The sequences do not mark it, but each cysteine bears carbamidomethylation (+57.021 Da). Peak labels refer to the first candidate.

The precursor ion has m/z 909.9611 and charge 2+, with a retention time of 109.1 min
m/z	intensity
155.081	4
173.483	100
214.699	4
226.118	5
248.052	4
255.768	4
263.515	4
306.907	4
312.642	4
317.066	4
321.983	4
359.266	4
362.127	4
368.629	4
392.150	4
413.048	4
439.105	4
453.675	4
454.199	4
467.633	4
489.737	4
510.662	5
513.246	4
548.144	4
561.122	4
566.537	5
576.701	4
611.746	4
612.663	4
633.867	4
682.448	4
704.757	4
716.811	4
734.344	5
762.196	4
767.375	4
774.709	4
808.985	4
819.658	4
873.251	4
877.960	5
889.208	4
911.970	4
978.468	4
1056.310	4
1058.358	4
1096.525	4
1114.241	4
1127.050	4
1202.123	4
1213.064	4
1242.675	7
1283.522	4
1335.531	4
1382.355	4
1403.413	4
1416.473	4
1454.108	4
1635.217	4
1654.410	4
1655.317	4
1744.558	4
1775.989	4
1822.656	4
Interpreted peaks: {"y3": 359.266, "y12": 1242.675, "b2": 155.081, "b3": 226.118, "b6-CH4SO": 513.246, "precursor-CH4SO(2+)": 877.960}
Best match: GPAFGM[+15.9949]PGVLVDGMDVLK 60%

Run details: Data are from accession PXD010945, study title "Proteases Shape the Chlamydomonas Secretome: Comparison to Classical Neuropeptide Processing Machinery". The biological material was derived from Chlamydomonas reinhardtii. The sample: material: soluble secretome of mating gametes; extract: SDS-PAGE gel slice, tryptic digest. Digested with trypsin. Recorded with HCD fragmentation (instrument: Orbitrap Fusion).